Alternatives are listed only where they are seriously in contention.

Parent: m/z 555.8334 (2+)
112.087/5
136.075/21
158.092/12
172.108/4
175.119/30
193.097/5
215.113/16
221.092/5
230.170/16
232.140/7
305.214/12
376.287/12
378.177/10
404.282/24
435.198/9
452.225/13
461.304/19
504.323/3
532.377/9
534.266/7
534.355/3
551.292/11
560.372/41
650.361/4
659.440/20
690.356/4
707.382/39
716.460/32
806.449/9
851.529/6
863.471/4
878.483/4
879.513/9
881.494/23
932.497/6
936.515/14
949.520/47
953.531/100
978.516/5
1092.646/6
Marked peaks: 175.119 is y1 | 232.140 is y2 | 452.225 is y4 | 551.292 is y5 | 650.361 is y6 | 707.382 is y7 | 404.282 is b1 | 461.304 is b2 | 560.372 is b3 | 659.440 is b4 | 716.460 is b5 | 158.092 is y1-NH3 | 215.113 is y2-NH3 | 378.177 is y3-NH3 | 435.198 is y4-NH3 | 534.266 is y5-NH3 | 690.356 is y7-NH3 | 376.287 is a1 | 532.377 is a3 | 193.097 is int. GY-CO | 221.092 is int. GY | 112.087 is immonium R-NH3 | 136.075 is immonium Y | 305.214 is intact tag
Assignment: [+304.2071]-VGVVGYGR (99%)
Mods: a TMTpro tag on the N-terminus; Calculated monoisotopic mass: 1109.6518 Da; Bonds covered: 7 of 7; Protein's organism: Mus musculus; Neutral mass: 1109.652 Da

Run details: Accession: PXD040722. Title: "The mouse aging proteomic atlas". Sample origin: Mus musculus. The digest was prepared with trypsin. Instrument | Orbitrap Fusion Lumos.